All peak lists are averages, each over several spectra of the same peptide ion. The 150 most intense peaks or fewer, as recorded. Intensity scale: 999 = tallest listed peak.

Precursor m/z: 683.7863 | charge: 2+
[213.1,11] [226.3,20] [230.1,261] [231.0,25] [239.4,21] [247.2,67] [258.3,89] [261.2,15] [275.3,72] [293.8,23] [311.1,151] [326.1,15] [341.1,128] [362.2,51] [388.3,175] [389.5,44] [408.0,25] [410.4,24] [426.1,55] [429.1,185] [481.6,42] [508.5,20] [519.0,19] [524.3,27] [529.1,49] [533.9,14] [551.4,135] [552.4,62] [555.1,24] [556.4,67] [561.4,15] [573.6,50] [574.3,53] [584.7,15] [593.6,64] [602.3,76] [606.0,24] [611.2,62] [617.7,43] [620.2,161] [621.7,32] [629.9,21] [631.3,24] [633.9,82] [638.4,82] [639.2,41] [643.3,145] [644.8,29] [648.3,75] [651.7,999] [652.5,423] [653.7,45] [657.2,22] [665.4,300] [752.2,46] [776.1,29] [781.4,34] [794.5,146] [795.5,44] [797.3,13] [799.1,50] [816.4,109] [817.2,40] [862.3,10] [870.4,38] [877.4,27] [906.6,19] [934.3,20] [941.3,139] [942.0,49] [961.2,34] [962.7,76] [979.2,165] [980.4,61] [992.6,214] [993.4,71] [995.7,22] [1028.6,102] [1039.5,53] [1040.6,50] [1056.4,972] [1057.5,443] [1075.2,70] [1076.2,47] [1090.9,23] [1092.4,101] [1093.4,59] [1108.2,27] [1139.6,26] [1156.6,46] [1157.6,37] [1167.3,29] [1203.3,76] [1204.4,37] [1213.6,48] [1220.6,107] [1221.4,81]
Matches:
#1 YM[Oxidation]DM[Oxidation]ENYIQK - 0.99
Order not fixed by the main ion series: Y1-M2
Peak identities: 258.3 y2-NH3 | 275.3 y2 | 311.1 b2 | 388.3 y3 | 426.1 b3 | 551.4 y4 | 552.4 y4 M+1 | 555.1 b4-H2O | 665.4 y5 | 794.5 y6 | 795.5 y6 M+1 | 816.4 b6 | 941.3 y7 | 979.2 b7 | 1039.5 y8-NH3 | 1056.4 y8 | 1057.5 y8 M+1 | 1092.4 b8 | 1093.4 b8 M+1 | 1220.6 b9 | 1221.4 b9 M+1

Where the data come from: Sampled organism(s): Schizosaccharomyces pombe. Acquired with CID fragmentation. Fragment m/z values are accurate only to about 0.5.